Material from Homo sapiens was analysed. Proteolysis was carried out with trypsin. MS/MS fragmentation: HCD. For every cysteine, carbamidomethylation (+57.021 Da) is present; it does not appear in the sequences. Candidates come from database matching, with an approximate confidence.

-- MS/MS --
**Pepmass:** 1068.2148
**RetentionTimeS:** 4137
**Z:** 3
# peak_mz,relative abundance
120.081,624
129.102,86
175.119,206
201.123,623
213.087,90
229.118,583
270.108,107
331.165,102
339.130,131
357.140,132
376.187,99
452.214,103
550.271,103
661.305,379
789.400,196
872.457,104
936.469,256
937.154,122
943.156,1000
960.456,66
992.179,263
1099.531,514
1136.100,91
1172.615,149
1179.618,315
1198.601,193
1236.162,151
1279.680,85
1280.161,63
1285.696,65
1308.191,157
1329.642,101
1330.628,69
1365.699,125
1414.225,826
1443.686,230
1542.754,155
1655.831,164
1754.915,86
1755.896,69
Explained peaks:
175.119	y1 +R
661.305	y5
789.400	y6 +K
936.469	y7 +F
1099.531	y8 +Y
550.271	y8 2+
1198.601	y9 +V
1329.642	y10 +M
1443.686	y11 +N
1542.754	y12 +V
1655.831	y13 +L
1754.915	y14 +V
1136.100	y19 2+
1179.618	y20 2+ +S
1236.162	y21 2+ +I
1279.680	y22 2+ +S
1308.191	y23 2+ +G
1365.699	y24 2+ +D
1414.225	y25 2+ +P
943.156	y25 3+
992.179	y26 3+ +F
229.118	b2 +DL
376.187	b3 +F
201.123	a2
213.087	int. PD
270.108	int. PDG
357.140	int. PDGS
120.081	imm. F
Call: DLFPDGSISSSTKLVLVNMVYFKGQWDR [0.99]
Modified residues: none | Explained intensity: 87% | Protein match: Serpin B13 (SERPINB13, Q9UIV8) | Protein's organism: Homo sapiens